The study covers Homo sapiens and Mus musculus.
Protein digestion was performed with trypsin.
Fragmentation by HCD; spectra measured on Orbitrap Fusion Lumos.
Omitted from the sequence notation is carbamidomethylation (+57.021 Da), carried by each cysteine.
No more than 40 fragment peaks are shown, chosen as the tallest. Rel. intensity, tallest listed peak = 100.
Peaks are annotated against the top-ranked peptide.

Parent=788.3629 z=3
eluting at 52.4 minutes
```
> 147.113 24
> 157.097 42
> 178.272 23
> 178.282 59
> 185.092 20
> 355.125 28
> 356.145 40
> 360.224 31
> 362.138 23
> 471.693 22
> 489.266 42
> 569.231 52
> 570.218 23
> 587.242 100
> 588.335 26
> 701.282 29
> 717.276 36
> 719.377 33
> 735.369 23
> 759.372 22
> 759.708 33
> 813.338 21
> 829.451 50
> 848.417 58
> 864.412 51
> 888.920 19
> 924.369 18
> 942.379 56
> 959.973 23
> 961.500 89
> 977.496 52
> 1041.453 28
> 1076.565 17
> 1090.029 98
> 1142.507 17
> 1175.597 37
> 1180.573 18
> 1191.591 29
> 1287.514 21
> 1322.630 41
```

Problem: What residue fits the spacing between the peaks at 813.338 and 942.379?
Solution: The residue matching the gap of 129.041 is glutamate (E), residue mass 129.043.

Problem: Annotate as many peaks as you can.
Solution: b5 587.242 | b8 942.379 | y8 977.496 | b5-H2O 569.231 | y7 864.412 | y4 489.266 | y11 1322.630 | internal PEE 356.145 | y3 360.224 | internal PEEVMD 701.282 | y10 1191.591 | b9 1041.453 | b3-NH3 355.125 | y5 588.335 | y1 147.113 | y6 735.369 | b5-NH3 570.218 | b11 1287.514 | b7 813.338 | y15++ 888.920 | b8-H2O 924.369 | y9 1076.565

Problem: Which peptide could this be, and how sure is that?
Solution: {"QQDSQPEEVMDVLEM[Oxidation]VENVK": "99%"}